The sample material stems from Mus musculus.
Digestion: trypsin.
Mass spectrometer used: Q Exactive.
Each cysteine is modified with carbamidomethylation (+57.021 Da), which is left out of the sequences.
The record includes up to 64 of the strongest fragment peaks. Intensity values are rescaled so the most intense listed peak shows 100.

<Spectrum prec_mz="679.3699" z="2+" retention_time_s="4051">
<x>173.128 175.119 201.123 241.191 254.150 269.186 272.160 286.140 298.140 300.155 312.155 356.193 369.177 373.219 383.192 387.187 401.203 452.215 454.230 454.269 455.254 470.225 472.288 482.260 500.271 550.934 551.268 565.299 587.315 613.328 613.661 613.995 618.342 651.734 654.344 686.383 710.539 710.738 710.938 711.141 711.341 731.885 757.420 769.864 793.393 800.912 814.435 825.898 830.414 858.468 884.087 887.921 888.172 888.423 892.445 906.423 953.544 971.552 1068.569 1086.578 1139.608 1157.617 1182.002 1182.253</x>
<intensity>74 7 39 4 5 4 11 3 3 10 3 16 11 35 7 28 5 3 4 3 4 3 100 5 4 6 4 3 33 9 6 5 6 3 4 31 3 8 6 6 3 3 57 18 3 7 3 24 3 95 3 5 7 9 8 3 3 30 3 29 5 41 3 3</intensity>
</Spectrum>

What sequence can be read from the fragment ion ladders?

The precursor is at m/z 679.3699, its charge is 2+, and its neutral mass is 1356.725 Da.

y series | from C-terminus | start H2O + H+ (19.018):
y1 175.119: +156.101 = R
y3 373.219: +198.100 = perhaps P + T (order unknown)
y4 472.288: +99.069 = V
y5 587.315: +115.027 = D
y6 686.383: +99.068 = V
y7 757.420: +71.037 = A
y8 858.468: +101.048 = T
y9 971.552: +113.084 = L/I
y10 1086.578: +115.026 = D
y11 1157.617: +71.039 = A
Subtracting the last y ion from MH+: 200.12 = perhaps L/I + S, or T + V (order unknown)

From a start of one proton (1.007), the b ions read from the N-terminal end:
b2 201.123: +200.116 = perhaps L/I + S, or T + V (order unknown)
b3 272.160: +71.037 = A
b4 387.187: +115.027 = D
b5 500.271: +113.084 = L/I

These singly charged ions give only part of the sequence: {200.116}ADLTAVDV{198.100}R. Any L could be I.

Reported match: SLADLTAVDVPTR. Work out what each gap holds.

SL accounts for the 200.116 gap (calc. 200.116).
PT accounts for the 198.100 gap (calc. 198.100).
Peptide mass: 1356.725 Da (calculated).

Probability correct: 99%
Identified fragments: y4 (472.288), y8 (858.468), a2 (173.128), y7 (757.420), y11 (1157.617), b2 (201.123), y3 (373.219), y5 (587.315), y6 (686.383), y9 (971.552), y10 (1086.578), b4 (387.187), y3-NH3 (356.193), b3 (272.160), b4-H2O (369.177), int(LAD) (300.155), y1 (175.119), b5-H2O (482.260), b3-H2O (254.150), int(ADLT) (401.203), y11-H2O (1139.608), b5 (500.271), b7-H2O (654.344), y10-H2O (1068.569), y9-H2O (953.544), int(DVP) (312.155), int(AVD) (286.140)